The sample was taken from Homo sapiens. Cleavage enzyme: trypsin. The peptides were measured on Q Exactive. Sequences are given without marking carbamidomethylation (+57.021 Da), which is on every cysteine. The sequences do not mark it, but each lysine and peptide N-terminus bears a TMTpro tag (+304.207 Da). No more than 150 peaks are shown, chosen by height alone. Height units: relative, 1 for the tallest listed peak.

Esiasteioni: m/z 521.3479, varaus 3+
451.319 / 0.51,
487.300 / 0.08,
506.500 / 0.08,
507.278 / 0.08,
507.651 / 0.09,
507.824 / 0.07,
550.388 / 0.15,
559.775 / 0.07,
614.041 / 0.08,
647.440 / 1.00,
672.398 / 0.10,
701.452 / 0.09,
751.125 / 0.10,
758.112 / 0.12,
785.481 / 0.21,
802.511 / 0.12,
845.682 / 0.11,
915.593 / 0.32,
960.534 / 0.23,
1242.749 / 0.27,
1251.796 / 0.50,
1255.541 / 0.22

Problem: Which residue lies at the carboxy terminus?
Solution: It is lysine (K).

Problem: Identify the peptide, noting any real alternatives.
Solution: {"ERVLIPVK": "98%"}

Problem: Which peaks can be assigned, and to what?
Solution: 451.32 (y1), 550.39 (y2), 647.44 (y3), 672.40 (b3-17), 785.48 (b4-17), 802.51 (b4), 915.59 (b5)

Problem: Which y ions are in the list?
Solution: y1, y2 and y3.

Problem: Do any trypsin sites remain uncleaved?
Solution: 1, located after R2.